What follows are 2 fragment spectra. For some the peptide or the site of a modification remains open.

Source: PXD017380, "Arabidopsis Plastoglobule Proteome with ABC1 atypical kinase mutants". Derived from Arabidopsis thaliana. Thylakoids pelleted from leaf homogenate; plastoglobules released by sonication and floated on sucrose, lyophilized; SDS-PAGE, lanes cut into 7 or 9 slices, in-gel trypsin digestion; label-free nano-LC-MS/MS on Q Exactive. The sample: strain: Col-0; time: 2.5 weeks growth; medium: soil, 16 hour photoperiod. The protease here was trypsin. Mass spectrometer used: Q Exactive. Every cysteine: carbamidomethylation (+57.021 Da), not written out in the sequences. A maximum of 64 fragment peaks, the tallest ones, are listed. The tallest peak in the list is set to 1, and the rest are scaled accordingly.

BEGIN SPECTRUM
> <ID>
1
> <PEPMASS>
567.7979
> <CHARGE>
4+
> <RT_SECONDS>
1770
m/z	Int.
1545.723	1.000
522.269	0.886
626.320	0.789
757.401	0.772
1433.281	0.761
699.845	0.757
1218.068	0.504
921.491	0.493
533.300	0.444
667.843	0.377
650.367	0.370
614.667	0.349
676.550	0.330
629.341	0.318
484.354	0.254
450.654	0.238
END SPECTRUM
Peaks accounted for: 522.27 -> y4+, 650.37 -> y5+, 533.30 -> y8++, 626.32 -> y10++, 699.85 -> y11++, 757.40 -> b8+, 667.84 -> y11-CH4SO++, 629.34 -> PHPPSL internal
ID: GAPHPPSLLM(ox)ADTWKKPYSR
Chance of being right: 0.90
Also possible: none found
PTMs: oxidation on M10
Calculated mass: 2267.1521 Da
Share of listed intensity explained: 55%
Bond coverage: 6 of 19
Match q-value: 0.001

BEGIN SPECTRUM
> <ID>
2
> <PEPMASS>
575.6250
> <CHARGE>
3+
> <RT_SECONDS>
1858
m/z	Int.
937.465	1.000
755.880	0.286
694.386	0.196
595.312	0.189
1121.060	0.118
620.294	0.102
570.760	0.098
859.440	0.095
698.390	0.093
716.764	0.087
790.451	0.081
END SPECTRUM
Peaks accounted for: none made
ID: unassigned